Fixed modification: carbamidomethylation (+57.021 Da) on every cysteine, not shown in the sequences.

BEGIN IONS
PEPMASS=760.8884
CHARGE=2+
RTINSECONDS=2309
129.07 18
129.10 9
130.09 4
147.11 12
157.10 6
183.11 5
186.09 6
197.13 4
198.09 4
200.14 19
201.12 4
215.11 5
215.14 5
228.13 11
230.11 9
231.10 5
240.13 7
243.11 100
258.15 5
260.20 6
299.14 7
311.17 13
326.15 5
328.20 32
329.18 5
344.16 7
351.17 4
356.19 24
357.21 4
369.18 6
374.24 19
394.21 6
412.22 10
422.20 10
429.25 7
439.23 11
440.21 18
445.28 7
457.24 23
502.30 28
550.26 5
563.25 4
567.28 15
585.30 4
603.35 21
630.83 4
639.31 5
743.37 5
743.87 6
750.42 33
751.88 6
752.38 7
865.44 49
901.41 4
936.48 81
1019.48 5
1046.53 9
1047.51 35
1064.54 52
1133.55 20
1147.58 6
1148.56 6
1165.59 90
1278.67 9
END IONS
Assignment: GANLTQADFTGANLK
Probability: 99%
Elemental formula: C65H105N19O23
Calculated monoisotopic mass: 1519.7631 Da
Precursor mass error: -0.5 ppm
Intensity explained: 86%
Backbone bonds with an ion: 13 of 14
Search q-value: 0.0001
Neutral mass: 1519.762 Da
What each peak is: b2 = 129.07; y1-18 = 129.10; y1-17 = 130.09; y1 = 147.11; internal AN = 186.09; internal LT-18 = 197.13; internal NL-28 = 200.14; a3 = 215.11; internal LT = 215.14; internal NL = 228.13; internal TQ = 230.11; b3 = 243.11; y2 = 260.20; internal NLT-18 = 311.17; a4 = 328.20; internal NLT = 329.18; internal TGAN = 344.16; b4 = 356.19; y3-17 = 357.21; y3 = 374.24; a5 = 429.25; b5-18 = 439.23; b5-17 = 440.21; y4 = 445.28; b5 = 457.24; y5 = 502.30; b6 = 585.30; y6 = 603.35; y12-18(2+) = 630.83; b7-17 = 639.31; y7 = 750.42; parent-18(2+) = 751.88; parent-17(2+) = 752.38; y8 = 865.44; b9-17 = 901.41; y9 = 936.48; b10 = 1019.48; y10-18 = 1046.53; y10-17 = 1047.51; y10 = 1064.54; y11-18 = 1147.58; y11-17 = 1148.56; y11 = 1165.59; y12 = 1278.67

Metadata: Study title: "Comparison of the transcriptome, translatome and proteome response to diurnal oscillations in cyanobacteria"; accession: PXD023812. Organism(s): Synechocystis sp. PCC 6803 substr. GT-I. Proteolysis was carried out with trypsin. Instrument: Q Exactive HF (fragmentation by HCD).